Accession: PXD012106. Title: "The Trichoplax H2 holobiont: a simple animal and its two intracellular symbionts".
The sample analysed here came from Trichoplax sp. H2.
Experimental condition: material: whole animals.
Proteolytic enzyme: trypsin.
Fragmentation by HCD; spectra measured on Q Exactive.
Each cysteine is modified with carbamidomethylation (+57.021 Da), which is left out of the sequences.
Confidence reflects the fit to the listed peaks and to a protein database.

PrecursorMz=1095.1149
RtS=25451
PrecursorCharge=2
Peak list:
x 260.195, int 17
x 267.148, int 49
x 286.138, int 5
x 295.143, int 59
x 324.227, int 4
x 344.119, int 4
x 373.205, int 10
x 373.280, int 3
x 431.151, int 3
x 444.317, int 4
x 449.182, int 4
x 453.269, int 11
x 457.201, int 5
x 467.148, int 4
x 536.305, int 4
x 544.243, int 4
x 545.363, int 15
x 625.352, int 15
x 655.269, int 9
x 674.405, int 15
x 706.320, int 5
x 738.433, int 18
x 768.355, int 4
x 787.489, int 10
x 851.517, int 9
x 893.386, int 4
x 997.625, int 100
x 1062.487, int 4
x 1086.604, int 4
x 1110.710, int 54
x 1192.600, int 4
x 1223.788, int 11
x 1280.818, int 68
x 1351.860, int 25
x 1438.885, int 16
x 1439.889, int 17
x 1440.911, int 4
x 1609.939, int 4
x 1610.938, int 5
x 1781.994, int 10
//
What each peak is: y2 = 260.195, y3 = 373.280, y4 = 444.317, y5 = 545.363, y6 = 674.405, y7 = 787.489, y9 = 997.625, y10 = 1110.710, y11 = 1223.788, y12 = 1280.818, y13 = 1351.860, y14 = 1438.885, y16 = 1609.939, y18 = 1781.994, b2 = 295.143, b12 = 1192.600, b11-NH3 = 1062.487, a2 = 267.148, precursor-NH3^2 = 1086.604, int(IGD) = 286.138, int(ILP) = 324.227, int(GDGN) = 344.119, int(PIIE) = 453.269, int(PIIETA) = 625.352, y14+i = 1439.889, y16+i = 1610.938
Likeliest peptide: FFIGDGNSAGILPIIETAILK, probability 99%
Modified residues: none
Molecular formula: C103H165N23O29
Calculated mass: 2188.2144 Da
Mass error: +0.4 ppm
Protein match: peptidylprolyl isomerase (TRIADDRAFT_51478, B3RJB5)
Protein positions: 183-203
Observed mass: 2188.215 Da
Residues the ladder does not order: G4-D5, G6-N7, P13-I14, L20-K21